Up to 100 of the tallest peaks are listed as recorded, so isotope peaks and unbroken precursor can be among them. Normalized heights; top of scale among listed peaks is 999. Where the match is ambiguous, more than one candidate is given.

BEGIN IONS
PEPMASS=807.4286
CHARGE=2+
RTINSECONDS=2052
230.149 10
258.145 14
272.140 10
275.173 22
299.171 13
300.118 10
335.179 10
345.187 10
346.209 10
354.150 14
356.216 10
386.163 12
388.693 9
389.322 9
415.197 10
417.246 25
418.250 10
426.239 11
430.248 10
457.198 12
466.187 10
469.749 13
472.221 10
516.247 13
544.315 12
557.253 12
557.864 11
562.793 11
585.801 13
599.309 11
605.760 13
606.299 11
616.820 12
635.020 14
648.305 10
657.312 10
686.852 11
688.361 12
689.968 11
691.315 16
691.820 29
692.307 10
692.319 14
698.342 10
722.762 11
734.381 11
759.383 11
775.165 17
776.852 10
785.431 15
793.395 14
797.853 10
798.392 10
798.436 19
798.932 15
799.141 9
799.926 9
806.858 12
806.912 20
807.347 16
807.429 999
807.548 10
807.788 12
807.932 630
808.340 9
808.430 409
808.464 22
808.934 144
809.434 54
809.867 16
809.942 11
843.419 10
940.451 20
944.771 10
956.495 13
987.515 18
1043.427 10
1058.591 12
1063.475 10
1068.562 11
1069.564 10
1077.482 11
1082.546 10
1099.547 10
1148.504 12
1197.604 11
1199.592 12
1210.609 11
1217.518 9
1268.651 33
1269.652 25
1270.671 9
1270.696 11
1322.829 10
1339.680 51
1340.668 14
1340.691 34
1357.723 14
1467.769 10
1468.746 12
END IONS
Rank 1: (cam)-TVSPDRLELEAAQK
Confidence: low, 50%
Observed mass: 1612.843 Da
Ions assigned: 230.149 a2, 258.145 b2, 275.173 y2, 300.118 internal-SPD, 346.209 y3, 356.216 internal-LEL, 417.246 y4, 418.250 y4 iso1, 557.253 b5, 599.309 b10(2+), 734.381 b13(2+), 798.436 precursor-18(2+), 798.932 precursor-18(2+) iso1, 807.429 precursor(2+), 807.932 precursor(2+) iso1, 808.430 precursor(2+) iso2, 808.934 precursor(2+) iso3, 1068.562 b9, 1069.564 b9 iso1, 1197.604 b10, 1268.651 b11, 1269.652 b11 iso1, 1339.680 b12, 1340.691 b12 iso1, 1467.769 b13

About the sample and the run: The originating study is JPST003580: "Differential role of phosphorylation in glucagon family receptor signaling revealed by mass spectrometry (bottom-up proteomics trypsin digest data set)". The sample was taken from Homo sapiens. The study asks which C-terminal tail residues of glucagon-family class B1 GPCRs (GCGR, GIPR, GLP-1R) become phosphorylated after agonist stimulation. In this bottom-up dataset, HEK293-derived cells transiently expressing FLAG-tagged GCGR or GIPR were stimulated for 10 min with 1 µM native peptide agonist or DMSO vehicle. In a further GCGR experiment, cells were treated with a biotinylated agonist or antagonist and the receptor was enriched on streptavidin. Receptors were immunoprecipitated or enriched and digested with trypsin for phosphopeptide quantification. The sample: strain: FreeStyle 293-F; material: cells; treatment: glucagon (1-29); dose: 1 µM; time: 10 min. The protease used was trypsin.